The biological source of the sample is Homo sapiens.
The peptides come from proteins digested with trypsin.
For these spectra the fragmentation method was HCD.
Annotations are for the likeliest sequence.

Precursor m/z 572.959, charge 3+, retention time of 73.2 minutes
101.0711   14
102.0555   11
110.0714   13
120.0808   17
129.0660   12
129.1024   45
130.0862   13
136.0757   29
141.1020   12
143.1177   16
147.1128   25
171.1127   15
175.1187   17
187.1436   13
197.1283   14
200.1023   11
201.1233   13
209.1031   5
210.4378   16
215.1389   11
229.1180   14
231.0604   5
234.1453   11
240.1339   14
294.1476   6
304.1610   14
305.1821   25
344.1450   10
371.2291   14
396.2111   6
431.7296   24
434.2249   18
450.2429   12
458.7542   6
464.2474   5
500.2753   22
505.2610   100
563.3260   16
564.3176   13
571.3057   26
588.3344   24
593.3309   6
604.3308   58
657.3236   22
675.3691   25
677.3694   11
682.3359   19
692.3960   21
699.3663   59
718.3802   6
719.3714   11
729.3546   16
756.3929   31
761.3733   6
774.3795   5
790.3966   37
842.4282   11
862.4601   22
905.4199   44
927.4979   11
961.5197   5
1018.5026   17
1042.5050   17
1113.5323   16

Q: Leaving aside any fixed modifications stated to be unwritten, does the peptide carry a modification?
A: None to report.

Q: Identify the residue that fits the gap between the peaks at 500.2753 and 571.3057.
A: Delta = 71.0304; match: alanine (A) (residue mass 71.0371).

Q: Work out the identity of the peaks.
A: 147.1128 = y1+ +K, 234.1453 = y2+ +S, 305.1821 = y3+ +A, 434.2249 = y4+ +E, 505.2610 = y5+ +A, 604.3308 = y6+ +V, 675.3691 = y7+ +A, 790.3966 = y8+ +D, 905.4199 = y9+ +D, 1018.5026 = y10+ +L, 371.2291 = b3+ +KEL, 500.2753 = b4+ +E, 571.3057 = b5+ +A, 699.3663 = b6+ +Q, 464.2474 = b8++ +LD, 1042.5050 = b9+ +D, 1113.5323 = b10+ +A, 129.1024 = y1-H2O+, 130.0862 = y1-NH3+, 209.1031 = y4-NH3++, 240.1339 = b2-H2O+, 682.3359 = b6-NH3+, 143.1177 = internal-AV-CO, 171.1127 = internal-AV, 200.1023 = internal-AQ, 201.1233 = internal-LD-CO, 229.1180 = internal-LD, 231.0604 = internal-DD, 344.1450 = internal-LDD, 101.0711 = Q immonium, 102.0555 = E immonium

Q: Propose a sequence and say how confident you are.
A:
* KELEAQLDDAVAEASK (confident, 99%)